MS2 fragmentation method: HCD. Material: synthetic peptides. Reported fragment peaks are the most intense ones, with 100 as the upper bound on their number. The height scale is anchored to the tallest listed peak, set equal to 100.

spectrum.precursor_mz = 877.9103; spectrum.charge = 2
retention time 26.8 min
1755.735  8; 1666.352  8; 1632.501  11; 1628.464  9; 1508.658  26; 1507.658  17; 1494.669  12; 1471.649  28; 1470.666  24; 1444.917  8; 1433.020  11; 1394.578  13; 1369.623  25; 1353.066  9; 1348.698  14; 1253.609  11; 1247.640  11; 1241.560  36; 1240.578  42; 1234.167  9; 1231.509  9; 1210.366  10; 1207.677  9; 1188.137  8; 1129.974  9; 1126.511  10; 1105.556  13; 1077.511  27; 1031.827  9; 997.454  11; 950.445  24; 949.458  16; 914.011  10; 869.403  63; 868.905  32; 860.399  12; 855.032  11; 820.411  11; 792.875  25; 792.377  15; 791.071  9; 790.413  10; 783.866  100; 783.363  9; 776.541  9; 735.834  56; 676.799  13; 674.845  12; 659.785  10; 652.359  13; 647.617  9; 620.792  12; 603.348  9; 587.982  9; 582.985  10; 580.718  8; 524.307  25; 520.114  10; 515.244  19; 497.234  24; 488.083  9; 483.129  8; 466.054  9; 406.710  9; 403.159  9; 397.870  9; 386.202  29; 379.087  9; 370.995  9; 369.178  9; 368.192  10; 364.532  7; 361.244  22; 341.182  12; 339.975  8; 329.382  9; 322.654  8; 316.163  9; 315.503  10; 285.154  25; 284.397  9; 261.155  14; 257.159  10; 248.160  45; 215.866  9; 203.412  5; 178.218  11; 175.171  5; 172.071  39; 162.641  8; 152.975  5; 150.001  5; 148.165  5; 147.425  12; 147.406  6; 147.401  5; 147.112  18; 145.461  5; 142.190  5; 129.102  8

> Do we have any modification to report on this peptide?
Yes, the peptide carries carbamidomethylation on C8.

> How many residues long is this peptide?
14 residues.

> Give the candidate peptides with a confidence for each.
1. GNITEYQC(cam)HQYITK (almost certain, 99%)

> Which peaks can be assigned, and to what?
y1-H2O (129.102); y1 (147.112); b2 (172.071); y2 (248.160); a3 (257.159); b3 (285.154); y3 (361.244); b4-H2O (368.192); b4-NH3 (369.178); b4 (386.202); b5-H2O (497.234); b5 (515.244); y4 (524.307); y9++ (620.792); y5 (652.359); y10-NH3++ (676.799); y11++ (735.834); y12-NH3++ (783.866); y12++ (792.377); y12++ M+1 (792.875); p-H2O++ (868.905); p-NH3++ (869.403); y7 (949.458); y8 (1077.511); b10 (1231.509); y9 (1240.578); y10 (1369.623); b11 (1394.578); y11 (1470.666); b12 (1507.658); b12 M+1 (1508.658)

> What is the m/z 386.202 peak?
The peak at m/z 386.202 is b4: the first 4 residues (GNIT), charge 1+.

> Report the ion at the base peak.
Assignment for m/z 783.866: y12-NH3++, i.e. the last 12 residues (ITEYQCHQYITK), charge 2+ after loss of ammonia.

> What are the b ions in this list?
b2, b3, b4, b5, b10, b11 and b12.